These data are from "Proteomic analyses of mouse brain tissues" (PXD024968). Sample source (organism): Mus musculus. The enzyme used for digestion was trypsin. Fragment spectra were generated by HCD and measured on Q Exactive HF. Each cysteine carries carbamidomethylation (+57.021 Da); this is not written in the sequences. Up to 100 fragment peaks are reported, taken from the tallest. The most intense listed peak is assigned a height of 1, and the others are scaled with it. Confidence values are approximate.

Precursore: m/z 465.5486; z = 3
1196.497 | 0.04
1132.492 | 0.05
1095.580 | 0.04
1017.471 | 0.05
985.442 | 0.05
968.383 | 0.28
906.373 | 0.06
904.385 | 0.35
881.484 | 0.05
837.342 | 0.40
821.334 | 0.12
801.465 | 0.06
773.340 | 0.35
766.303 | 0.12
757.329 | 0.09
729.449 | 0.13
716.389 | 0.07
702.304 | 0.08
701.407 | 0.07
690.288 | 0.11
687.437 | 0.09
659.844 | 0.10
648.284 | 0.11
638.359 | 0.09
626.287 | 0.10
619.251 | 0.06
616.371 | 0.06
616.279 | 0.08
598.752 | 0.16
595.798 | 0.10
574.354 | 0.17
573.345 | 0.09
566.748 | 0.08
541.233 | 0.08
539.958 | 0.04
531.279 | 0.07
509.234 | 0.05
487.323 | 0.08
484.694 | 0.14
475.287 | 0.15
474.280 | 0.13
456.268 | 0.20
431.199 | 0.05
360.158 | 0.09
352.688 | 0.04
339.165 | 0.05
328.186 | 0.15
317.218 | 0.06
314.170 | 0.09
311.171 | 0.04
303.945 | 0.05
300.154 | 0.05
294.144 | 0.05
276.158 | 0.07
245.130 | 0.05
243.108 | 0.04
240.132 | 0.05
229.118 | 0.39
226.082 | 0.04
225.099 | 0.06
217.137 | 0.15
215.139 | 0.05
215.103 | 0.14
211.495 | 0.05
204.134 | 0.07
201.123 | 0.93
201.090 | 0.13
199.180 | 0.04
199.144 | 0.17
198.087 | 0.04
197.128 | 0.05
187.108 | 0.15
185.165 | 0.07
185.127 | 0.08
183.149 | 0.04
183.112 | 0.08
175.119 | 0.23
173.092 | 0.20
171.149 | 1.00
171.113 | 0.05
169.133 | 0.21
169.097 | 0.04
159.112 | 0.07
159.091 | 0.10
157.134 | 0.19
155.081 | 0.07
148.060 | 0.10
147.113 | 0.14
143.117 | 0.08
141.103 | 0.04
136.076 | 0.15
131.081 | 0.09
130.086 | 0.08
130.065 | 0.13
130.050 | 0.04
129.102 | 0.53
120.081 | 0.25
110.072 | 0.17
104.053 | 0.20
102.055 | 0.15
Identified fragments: no assignments
Putative IDs: none found
Neutral mass: 1393.624 Da